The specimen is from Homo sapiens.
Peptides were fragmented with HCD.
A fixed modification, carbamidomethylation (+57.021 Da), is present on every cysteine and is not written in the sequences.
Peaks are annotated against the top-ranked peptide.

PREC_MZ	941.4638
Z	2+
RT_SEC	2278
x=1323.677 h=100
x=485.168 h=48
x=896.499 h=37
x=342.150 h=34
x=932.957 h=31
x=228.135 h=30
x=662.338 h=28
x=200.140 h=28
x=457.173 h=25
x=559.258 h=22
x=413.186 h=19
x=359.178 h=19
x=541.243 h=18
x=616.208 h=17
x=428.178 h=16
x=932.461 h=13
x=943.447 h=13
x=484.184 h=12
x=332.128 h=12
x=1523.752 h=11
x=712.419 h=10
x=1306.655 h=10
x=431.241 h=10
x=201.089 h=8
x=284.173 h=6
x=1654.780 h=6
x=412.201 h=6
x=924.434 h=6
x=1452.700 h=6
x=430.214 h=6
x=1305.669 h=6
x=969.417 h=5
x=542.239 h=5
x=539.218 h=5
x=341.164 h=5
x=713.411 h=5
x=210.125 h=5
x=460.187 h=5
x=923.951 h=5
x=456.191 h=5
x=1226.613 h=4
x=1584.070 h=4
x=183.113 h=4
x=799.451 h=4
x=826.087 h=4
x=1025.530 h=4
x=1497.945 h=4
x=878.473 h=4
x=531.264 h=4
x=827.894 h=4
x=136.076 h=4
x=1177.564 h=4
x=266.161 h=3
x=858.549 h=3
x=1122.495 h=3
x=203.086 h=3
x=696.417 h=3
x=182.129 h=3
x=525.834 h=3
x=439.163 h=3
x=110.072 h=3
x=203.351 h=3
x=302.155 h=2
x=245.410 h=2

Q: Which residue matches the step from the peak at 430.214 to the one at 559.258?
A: The spacing of 129.044 matches glutamate (E), whose residue mass is 129.043.

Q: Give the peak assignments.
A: 284.173 -> y2, 431.241 -> y3, 712.419 -> y6, 799.451 -> y7, 896.499 -> y8, 1025.530 -> y9, 1226.613 -> y11, 1323.677 -> y12, 662.338 -> y12²⁺, 1452.700 -> y13, 1523.752 -> y14, 1654.780 -> y15, 827.894 -> y15²⁺, 228.135 -> b2, 359.178 -> b3, 430.214 -> b4, 559.258 -> b5, 266.161 -> y2-H2O, 878.473 -> y8-H2O, 1305.669 -> y12-H2O, 1306.655 -> y12-NH3, 210.125 -> b2-H2O, 341.164 -> b3-H2O, 342.150 -> b3-NH3, 412.201 -> b4-H2O, 413.186 -> b4-NH3, 541.243 -> b5-H2O, 969.417 -> b9-NH3, 200.140 -> a2, 531.264 -> a5, 932.461 -> precursor-H2O²⁺, 932.957 -> precursor-NH3²⁺, 201.089 -> internal AE, 203.086 -> internal MA, 302.155 -> internal VMA, 332.128 -> internal MAE, 428.178 -> internal EPSN, 110.072 -> H immonium

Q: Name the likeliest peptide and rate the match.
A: QVMAEPSNEPSPALFHK (prob. 99%)

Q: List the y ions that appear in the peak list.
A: y2, y3, y6, y7, y8, y9, y11, y12, y13, y14 and y15.

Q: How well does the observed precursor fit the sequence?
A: Calc. m/z 941.4618, error +2.1 ppm.